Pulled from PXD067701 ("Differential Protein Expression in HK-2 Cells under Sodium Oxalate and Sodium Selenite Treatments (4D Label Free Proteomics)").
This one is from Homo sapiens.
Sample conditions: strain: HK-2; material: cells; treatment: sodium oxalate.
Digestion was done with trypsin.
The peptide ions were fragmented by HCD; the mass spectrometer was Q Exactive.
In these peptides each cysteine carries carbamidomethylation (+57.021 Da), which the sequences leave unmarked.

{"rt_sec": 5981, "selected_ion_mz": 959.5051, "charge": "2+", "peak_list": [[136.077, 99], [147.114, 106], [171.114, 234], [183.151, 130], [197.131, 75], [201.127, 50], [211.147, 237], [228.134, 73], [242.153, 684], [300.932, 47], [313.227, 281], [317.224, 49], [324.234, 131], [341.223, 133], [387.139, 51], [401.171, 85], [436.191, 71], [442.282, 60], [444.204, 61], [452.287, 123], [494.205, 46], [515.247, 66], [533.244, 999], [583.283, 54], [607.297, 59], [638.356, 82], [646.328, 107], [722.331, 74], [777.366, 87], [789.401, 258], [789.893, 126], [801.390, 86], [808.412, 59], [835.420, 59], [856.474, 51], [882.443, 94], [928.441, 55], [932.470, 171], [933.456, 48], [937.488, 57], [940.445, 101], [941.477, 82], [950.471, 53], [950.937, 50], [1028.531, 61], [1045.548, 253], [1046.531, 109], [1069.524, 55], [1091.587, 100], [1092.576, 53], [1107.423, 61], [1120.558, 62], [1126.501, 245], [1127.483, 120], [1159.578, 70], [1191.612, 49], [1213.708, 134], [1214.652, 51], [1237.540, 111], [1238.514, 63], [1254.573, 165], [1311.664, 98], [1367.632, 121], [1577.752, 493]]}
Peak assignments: 147.11: y1, 436.19: y3, 533.24: y4, 646.33: y5, 777.37: y6, 940.45: y7, 1126.50: y9, 1254.57: y10, 1367.63: y11, 1577.75: y13, 789.40: y13++, 171.11: b2, 242.15: b3, 341.22: b4, 1237.54: y10-NH3, 313.23: a4, 183.15: int(PL-CO), 197.13: int(VP), 211.15: int(PL), 324.23: int(PLI), 387.14: int(PCE), 452.29: int(PLIQ), 638.36: int(PLIQGE), 136.08: Imm-Y
Best candidate: IGAVPLIQGEYMIPCEK, high, 99%
Modified residues: only the fixed ones; Molecular formula: C86H140N20O25S2; Theoretical neutral mass: 1916.9740 Da; Precursor error: +11.3 ppm; Share of listed intensity explained: 63%; Bond coverage: 12 of 16; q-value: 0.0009; Protein: Cathepsin D (CTSD, P07339); Location: 315-331; Protein's organism: Homo sapiens; Neutral mass: 1916.996 Da; Cleavage: one end was not made by the enzyme; Order not fixed by the main ion series: I1-G2, P5-L6, G9-E10, C15-E16